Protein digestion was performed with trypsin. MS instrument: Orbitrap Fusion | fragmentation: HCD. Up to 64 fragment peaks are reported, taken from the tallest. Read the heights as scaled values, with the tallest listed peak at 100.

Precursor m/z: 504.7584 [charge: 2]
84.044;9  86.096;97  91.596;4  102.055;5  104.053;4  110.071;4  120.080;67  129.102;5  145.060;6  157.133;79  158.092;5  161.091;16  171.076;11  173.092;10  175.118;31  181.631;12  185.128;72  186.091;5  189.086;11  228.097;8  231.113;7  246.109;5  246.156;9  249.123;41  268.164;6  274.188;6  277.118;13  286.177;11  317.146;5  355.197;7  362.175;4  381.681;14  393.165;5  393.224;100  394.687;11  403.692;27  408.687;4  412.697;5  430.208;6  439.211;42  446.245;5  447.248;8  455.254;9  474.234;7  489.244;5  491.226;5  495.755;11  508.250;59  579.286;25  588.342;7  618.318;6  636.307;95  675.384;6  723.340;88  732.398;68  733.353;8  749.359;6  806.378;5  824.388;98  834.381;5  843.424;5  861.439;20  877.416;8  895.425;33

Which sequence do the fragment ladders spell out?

The precursor ion (m/z 504.7584, charge 2+) has a neutral mass of 1007.502 Da.

For the y series, read from the C-terminus and start from water plus a proton (19.018):
y1 175.118: +156.100 = R
y2 274.188: +99.070 = V
y? 588.342: +314.154 = a gap that may be Q + W (this step gives no order)
y? 675.384: +87.042 = S
y? 732.398: +57.014 = G
y? 861.439: +129.041 = E
MH+ exceeds the last y ion by 147.07, corresponding to F

Partial sequence: FEGS<gap 314.154>VR.

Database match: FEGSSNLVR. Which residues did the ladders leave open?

314.154 Da is SNL, whose residues add up to 314.159.
Total: 1007.504 Da calculated, 1007.502 Da from the precursor.

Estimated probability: 0.99
Interpreted peaks: 84.044 immonium E-H2O; 86.096 immonium L/I; 102.055 immonium E; 120.080 immonium F; 158.092 y1-NH3; 175.118 y1; 249.123 a2; 274.188 y2; 277.118 b2; 495.755 precursor-H2O^2+; 588.342 y5; 675.384 y6; 732.398 y7; 843.424 y8-H2O; 861.439 y8